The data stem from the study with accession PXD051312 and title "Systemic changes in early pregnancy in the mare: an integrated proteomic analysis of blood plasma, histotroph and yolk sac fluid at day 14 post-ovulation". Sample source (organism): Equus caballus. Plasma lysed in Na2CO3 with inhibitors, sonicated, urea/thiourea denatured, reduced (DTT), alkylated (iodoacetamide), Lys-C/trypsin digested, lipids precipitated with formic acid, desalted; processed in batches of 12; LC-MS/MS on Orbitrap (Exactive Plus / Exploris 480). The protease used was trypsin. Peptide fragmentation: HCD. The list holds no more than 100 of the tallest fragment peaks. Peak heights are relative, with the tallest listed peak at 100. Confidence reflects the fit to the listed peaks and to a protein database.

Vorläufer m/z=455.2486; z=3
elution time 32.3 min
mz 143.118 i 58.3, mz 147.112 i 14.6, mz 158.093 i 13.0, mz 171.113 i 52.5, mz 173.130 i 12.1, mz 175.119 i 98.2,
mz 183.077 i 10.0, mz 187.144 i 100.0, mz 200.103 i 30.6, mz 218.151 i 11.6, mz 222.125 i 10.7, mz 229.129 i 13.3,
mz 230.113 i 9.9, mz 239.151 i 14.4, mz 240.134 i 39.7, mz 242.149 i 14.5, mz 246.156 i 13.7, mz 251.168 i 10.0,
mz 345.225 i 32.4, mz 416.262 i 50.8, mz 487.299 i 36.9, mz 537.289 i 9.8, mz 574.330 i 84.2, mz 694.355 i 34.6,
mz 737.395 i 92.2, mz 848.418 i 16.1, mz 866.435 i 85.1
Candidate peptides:
* VAAQKEYSAAVAR, probability 99%
Modifications: none; Chemical formula: C59H98N18O19; Calculated monoisotopic mass: 1362.7256 Da; Mass error: -1.2 ppm; Explained intensity: 72%; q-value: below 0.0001; Protein match: Inter-alpha-trypsin inhibitor heavy chain 4 (ITIH4, A0A3Q2H3F6); Neutral mass: 1362.724 Da; Order taken from the database: V1-A2, Q4-K5
Labelled peaks:
175.119	y1
737.395	y7
866.435	y8
574.330	y6
143.118	a2
171.113	b2
416.262	y4
487.299	y5
345.225	y3
200.103	AQ internal
848.418	y8-H2O
242.149	b3
246.156	y2
229.129	y2-NH3
158.093	y1-NH3
230.113	SAA internal